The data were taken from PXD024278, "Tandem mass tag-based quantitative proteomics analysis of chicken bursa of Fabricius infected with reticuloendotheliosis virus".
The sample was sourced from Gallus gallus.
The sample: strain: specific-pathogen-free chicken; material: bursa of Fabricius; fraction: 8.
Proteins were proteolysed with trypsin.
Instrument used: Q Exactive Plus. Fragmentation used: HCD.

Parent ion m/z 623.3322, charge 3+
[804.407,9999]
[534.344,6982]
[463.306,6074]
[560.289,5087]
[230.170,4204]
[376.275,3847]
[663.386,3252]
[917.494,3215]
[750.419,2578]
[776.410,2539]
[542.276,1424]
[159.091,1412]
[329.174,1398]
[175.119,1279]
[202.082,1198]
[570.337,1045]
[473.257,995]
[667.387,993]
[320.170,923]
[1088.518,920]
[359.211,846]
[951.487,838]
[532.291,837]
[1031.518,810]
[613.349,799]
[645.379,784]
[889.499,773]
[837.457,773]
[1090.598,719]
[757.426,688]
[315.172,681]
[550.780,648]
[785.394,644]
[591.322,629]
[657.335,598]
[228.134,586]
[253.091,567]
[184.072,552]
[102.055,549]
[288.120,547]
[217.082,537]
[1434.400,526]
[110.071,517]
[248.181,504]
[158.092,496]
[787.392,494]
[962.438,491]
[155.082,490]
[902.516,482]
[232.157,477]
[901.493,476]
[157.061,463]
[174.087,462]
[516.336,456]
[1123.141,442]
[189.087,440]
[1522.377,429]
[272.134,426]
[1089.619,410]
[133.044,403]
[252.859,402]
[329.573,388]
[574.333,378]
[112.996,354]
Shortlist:
#1 (tmt)-ENSPFLNSSEASK(tmt): 99%
Theoretical neutral mass: 1866.9729 Da
Protein match: Solute carrier family 12 member 4 (SLC12A4, A0A3Q2U2M5)
Organism: Gallus gallus
Peaks accounted for:
[804.407,9999] [b5+]
[534.344,6982] [y3+]
[463.306,6074] [y2+]
[560.289,5087] [b3+]
[230.170,4204] [cleaved tag]
[376.275,3847] [y1+]
[663.386,3252] [y4+]
[917.494,3215] [b6+]
[750.419,2578] [y5+]
[776.410,2539] [a5+]
[542.276,1424] [b3-H2O+]
[159.091,1412] [none]
[329.174,1398] [none]
[175.119,1279] [none]
[202.082,1198] [NS internal]
[570.337,1045] [none]
[473.257,995] [b2+]
[667.387,993] [none]
[320.170,923] [none]
[1088.518,920] [none]
[359.211,846] [b1+]
[951.487,838] [y7+]
[532.291,837] [a3+]
[1031.518,810] [none]
[613.349,799] [none]
[645.379,784] [y4-H2O+]
[889.499,773] [a6+]
[837.457,773] [y6+]
[1090.598,719] [none]
[757.426,688] [none]
[315.172,681] [none]
[550.780,648] [none]
[785.394,644] [none]
[591.322,629] [none]
[657.335,598] [b4+]
[228.134,586] [LN internal]
[253.091,567] [none]
[184.072,552] [NS-H2O internal]
[102.055,549] [imm E]
[288.120,547] [SEA internal]
[217.082,537] [SE internal]
[1434.400,526] [none]
[110.071,517] [none]
[248.181,504] [none]
[158.092,496] [none]
[787.392,494] [b5-NH3+]
[962.438,491] [none]
[155.082,490] [none]
[902.516,482] [none]
[232.157,477] [y2++]
[901.493,476] [none]
[157.061,463] [none]
[174.087,462] [NS-CO internal]
[516.336,456] [y3-H2O+]
[1123.141,442] [none]
[189.087,440] [SE-CO internal]
[1522.377,429] [none]
[272.134,426] [none]
[1089.619,410] [none]
[133.044,403] [none]
[252.859,402] [none]
[329.573,388] [none]
[574.333,378] [none]
[112.996,354] [none]